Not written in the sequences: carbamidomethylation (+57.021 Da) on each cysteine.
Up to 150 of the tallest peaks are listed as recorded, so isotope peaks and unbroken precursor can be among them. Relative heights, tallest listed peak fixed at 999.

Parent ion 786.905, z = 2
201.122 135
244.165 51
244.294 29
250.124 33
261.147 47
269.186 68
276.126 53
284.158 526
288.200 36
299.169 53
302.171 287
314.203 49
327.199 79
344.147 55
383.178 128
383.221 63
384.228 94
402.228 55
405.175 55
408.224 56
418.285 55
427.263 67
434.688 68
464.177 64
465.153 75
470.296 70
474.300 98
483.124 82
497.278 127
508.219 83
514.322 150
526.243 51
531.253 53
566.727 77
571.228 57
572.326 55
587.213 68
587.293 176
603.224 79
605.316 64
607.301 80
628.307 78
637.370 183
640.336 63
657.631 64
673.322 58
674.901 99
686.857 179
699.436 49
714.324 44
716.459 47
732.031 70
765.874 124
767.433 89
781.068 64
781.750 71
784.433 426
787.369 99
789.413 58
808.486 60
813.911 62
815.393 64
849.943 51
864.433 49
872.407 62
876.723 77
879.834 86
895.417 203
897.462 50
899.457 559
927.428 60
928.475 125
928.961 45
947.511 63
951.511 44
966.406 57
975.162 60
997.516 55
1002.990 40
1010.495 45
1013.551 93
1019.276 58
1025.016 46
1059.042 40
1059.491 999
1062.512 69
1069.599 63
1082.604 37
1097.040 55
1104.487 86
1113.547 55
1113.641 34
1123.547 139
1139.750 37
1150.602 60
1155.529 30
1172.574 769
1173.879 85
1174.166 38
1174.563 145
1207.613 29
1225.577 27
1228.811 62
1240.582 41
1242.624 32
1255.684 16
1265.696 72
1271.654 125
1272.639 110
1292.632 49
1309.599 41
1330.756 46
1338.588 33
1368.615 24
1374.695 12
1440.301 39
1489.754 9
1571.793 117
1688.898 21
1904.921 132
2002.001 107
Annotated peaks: {"201.122": "b2", "284.158": "b3-H2O", "302.171": "b3", "383.221": "b4-H2O", "474.300": "y4", "514.322": "b5", "637.370": "y5", "686.857": "y11^2+", "784.433": "y6", "899.457": "y7", "1059.491": "y8", "1155.529": "y9-NH3", "1172.574": "y9", "1271.654": "y10"}
Interpretation: SITVICDFYSLVR
Est. probability: 99%
PTMs: only the fixed ones | Calculated monoisotopic mass: 1571.8018 Da | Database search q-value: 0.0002 | From protein: Inactive hydroxysteroid dehydrogenase-like protein 1 (Hsdl1, Q8BTX9) | Residues whose order the peaks leave open: S1-I2, S10-R13

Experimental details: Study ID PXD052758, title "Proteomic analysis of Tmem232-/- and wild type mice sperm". The sample was obtained from Mus musculus. The digestion used trypsin. MS instrument: timsTOF Pro. The peak lists were processed by MaxQuant, which moves fragments of known charge to their 1+ m/z.